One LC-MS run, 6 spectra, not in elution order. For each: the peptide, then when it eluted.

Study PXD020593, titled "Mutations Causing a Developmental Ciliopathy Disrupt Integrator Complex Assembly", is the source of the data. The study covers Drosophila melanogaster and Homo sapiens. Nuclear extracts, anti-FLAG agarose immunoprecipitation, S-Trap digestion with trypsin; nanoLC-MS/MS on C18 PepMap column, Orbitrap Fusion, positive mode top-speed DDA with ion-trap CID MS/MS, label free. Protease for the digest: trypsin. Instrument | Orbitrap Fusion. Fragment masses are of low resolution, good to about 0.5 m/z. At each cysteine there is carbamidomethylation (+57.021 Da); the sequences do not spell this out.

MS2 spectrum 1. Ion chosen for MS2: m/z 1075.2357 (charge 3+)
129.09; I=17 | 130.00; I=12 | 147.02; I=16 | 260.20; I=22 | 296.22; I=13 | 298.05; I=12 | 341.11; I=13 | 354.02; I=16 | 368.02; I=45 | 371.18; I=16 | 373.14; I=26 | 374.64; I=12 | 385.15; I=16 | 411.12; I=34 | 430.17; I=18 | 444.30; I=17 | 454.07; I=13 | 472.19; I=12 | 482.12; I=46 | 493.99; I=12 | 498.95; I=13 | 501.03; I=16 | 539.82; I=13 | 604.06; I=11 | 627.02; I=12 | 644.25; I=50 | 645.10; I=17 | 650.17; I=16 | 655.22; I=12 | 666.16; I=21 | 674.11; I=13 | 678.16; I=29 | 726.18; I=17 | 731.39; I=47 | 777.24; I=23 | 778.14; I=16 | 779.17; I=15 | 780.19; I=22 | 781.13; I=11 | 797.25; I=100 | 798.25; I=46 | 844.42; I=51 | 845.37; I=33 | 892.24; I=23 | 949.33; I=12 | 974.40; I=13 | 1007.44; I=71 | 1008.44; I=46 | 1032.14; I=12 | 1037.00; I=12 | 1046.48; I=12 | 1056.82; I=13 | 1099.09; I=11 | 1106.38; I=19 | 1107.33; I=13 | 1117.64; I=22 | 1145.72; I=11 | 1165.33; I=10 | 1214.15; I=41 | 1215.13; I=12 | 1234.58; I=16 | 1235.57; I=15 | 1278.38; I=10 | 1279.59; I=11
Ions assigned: 147.02 = y1, 260.20 = y2, 373.14 = y3, 444.30 = y4, 644.25 = y6, 731.39 = y7, 844.42 = y8, 1007.44 = y9, 1106.38 = y10, 1234.58 = y11, 1214.15 = y23^2, 430.17 = b5, 655.22 = b7, 726.18 = b8, 797.25 = b9, 1278.38 = b14, 780.19 = b9-17, 974.40 = b11-17, 645.10 = y6 isotope, 781.13 = b9-17 isotope, 798.25 = b9 isotope, 845.37 = y8 isotope, 1008.44 = y9 isotope, 1107.33 = y10 isotope, 1235.57 = y11 isotope
Rank 1: LGGAMPQAAPPTDAPVVDTAEQVYISSLALLK, probability 0.99
RT: 41.0 min

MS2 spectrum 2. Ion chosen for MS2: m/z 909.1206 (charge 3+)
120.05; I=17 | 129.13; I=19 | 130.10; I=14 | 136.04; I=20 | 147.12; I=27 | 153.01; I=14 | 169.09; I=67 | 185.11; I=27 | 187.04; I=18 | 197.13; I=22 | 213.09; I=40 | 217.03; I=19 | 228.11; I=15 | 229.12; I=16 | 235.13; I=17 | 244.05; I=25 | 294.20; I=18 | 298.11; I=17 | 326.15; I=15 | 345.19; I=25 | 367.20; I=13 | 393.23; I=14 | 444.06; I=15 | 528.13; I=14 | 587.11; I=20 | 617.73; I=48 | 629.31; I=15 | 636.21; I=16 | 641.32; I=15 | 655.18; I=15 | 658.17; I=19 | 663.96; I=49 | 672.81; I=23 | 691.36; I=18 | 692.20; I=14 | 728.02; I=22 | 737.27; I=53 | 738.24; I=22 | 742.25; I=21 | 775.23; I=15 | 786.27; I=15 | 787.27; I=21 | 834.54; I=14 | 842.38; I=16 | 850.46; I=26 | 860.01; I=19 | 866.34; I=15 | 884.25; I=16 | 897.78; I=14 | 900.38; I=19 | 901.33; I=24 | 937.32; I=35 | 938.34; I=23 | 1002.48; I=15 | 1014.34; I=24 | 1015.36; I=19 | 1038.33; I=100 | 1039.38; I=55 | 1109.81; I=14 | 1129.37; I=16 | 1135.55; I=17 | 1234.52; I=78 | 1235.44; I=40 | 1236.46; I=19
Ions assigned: 147.12 = y1, 294.20 = y2, 393.23 = y3, 197.13 = y3^2, 636.21 = y5, 737.27 = y6, 850.46 = y7, 937.32 = y8, 1038.33 = y9, 1234.52 = y11, 617.73 = y11^2, 691.36 = y12^2, 213.09 = b2, 326.15 = b3, 587.11 = b5, 658.17 = b6, 787.27 = b7, 901.33 = b8, 1014.34 = b9, 1129.37 = b10, 672.81 = b12^2, 884.25 = b8-17, 663.96 = b12-18^2, 185.11 = a2, 298.11 = a3, 120.05 = imm F, 738.24 = y6 isotope, 1015.36 = b9 isotope, 1039.38 = y9 isotope, 1235.44 = y11 isotope
Rank 1: LVLNM(ox)AENLDQSM(ox)PVTSITNEVFK, probability 0.99
RT: 30.9 min

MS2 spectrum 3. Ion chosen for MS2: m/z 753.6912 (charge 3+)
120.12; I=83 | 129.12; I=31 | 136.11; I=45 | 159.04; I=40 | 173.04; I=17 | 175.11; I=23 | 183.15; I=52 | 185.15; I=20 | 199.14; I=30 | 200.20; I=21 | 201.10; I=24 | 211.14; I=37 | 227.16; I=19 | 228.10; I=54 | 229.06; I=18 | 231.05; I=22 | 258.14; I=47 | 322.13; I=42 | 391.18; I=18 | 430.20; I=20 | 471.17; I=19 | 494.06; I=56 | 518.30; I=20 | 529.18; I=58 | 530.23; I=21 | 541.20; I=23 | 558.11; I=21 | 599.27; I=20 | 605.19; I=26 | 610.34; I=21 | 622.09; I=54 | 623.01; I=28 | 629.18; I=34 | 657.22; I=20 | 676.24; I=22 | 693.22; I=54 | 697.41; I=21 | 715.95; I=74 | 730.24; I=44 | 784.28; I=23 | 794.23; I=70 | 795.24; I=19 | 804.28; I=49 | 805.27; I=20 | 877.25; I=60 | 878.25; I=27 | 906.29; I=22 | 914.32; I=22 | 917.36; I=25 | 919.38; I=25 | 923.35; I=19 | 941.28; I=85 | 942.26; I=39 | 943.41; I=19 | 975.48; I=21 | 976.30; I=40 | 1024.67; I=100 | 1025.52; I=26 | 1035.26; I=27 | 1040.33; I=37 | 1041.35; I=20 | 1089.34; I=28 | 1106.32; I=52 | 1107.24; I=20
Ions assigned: 175.11 = y1, 322.13 = y2, 494.06 = y4, 622.09 = y5, 693.22 = y6, 794.23 = y7, 941.28 = y8, 471.17 = y8^2, 1040.33 = y9, 228.10 = b2, 391.18 = b3, 906.29 = b8, 1035.26 = b9, 518.30 = b9^2, 1106.32 = b10, 610.34 = b11^2, 784.28 = b14^2, 605.19 = y5-17, 676.24 = y6-17, 923.35 = y8-18, 1089.34 = b10-17, 120.12 = imm F, 136.11 = imm Y, 623.01 = y5 isotope, 795.24 = y7 isotope, 942.26 = y8 isotope, 1041.35 = y9 isotope, 1107.24 = b10 isotope
Rank 1: LNYTEDGLEAIVFTAQGDM(ox)R, probability 0.99
RT: 31.7 min

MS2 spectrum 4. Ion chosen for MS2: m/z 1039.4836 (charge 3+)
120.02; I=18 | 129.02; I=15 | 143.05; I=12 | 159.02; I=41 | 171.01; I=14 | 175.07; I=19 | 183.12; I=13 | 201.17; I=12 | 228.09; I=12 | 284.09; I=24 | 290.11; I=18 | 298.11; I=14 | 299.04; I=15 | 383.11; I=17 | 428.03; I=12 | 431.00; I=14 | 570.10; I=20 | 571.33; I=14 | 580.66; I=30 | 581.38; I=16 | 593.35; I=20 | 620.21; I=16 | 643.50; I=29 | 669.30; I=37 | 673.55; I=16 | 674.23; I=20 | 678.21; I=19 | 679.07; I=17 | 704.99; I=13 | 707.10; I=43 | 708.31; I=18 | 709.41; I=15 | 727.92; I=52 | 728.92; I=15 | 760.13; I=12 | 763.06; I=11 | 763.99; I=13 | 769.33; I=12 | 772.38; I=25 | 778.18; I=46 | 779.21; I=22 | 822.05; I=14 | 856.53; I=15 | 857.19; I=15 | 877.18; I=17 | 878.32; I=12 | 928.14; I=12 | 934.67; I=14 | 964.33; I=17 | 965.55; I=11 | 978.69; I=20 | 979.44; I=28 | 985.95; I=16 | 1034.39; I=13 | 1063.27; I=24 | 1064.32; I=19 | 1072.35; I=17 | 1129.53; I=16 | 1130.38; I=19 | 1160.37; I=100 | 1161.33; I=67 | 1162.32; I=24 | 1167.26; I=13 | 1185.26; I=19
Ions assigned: 175.07 = y1, 290.11 = y2, 620.21 = y6, 707.10 = y7, 778.18 = y8, 877.18 = y9, 1063.27 = y10, 1160.37 = y11, 580.66 = y11^2, 1130.38 = y22^2, 431.00 = b4, 857.19 = b8, 928.14 = b9, 1072.35 = b11, 1185.26 = b12, 593.35 = b12^2, 772.38 = b16^2, 822.05 = b17^2, 978.69 = b19^2, 760.13 = y8-18, 1167.26 = b12-18, 727.92 = b15-18^2, 120.02 = imm F, 159.02 = imm W, 779.21 = y8 isotope, 878.32 = y9 isotope, 1064.32 = y10 isotope, 1161.33 = y11 isotope
Rank 1: (pyro)-QTFADSSHAGSITSVAVQWPWVASGGTDDR, probability 0.99
RT: 35.0 min

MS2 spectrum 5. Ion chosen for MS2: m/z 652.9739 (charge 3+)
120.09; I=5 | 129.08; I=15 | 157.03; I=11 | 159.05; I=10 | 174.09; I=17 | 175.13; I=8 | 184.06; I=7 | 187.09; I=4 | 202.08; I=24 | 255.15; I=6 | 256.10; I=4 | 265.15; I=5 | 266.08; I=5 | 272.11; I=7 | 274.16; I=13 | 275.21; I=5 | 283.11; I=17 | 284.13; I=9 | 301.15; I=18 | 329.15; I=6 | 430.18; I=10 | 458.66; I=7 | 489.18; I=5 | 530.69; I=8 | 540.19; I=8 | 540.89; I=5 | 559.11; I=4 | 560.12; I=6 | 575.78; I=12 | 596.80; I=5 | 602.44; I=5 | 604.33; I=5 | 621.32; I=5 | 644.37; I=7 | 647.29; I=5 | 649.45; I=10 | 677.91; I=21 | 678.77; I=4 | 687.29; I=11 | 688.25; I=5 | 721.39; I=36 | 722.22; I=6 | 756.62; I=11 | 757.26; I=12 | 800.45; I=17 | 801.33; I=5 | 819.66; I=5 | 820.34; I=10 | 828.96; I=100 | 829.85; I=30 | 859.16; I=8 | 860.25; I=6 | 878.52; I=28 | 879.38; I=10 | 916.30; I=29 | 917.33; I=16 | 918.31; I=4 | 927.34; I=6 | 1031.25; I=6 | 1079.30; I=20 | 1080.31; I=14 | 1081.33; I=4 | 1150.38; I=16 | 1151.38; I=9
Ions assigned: 272.11 = y2, 430.18 = y4, 559.11 = y5, 687.29 = y6, 859.16 = y8, 916.30 = y9, 458.66 = y9^2, 1079.30 = y10, 540.19 = y10^2, 1150.38 = y11, 575.78 = y11^2, 649.45 = y12^2, 677.91 = y13^2, 721.39 = y14^2, 757.26 = y15^2, 800.45 = y16^2, 828.96 = y17^2, 202.08 = b2, 301.15 = b3, 157.03 = y1-18, 255.15 = y2-17, 184.06 = b2-18, 283.11 = b3-18, 174.09 = a2, 820.34 = y17-17^2 or y17-18^2, 878.52 = y18^2 or b10, 120.09 = imm F, 688.25 = y6 isotope, 917.33 = y9 isotope, 1080.31 = y10 isotope, 1151.38 = y11 isotope
Rank 1: NSVGSASGFAYGGDKESAPR, probability 0.99
RT: 14.2 min

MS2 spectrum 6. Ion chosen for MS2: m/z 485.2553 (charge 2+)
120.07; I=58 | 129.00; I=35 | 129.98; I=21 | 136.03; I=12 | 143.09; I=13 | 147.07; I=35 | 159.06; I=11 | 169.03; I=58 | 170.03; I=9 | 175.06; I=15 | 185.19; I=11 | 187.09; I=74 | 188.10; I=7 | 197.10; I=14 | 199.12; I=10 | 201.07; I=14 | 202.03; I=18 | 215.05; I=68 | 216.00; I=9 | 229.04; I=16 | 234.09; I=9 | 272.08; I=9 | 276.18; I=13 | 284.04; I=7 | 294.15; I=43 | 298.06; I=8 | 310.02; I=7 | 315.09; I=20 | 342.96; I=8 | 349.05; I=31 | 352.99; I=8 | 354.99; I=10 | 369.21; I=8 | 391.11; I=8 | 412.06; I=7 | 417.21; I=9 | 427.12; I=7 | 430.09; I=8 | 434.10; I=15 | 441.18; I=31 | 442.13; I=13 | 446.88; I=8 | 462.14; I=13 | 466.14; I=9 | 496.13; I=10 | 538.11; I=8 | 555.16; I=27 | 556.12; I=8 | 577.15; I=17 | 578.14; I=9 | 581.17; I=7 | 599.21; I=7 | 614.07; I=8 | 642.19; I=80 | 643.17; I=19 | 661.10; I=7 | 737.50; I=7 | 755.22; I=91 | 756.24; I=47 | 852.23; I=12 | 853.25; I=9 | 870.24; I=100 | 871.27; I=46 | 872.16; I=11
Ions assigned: 147.07 = y1, 294.15 = y2, 441.18 = y3, 555.16 = y4, 642.19 = y5, 755.22 = y6, 870.24 = y7, 215.05 = b2, 129.00 = y1-18, 276.18 = y2-18, 538.11 = y4-17, 369.21 = y6-18^2, 197.10 = b2-18, 310.02 = b3-18, 187.09 = a2, 120.07 = imm F, 556.12 = y4 isotope, 643.17 = y5 isotope, 756.24 = y6 isotope, 871.27 = y7 isotope
Rank 1: VDLSNFFK, probability 0.99
RT: 27.9 min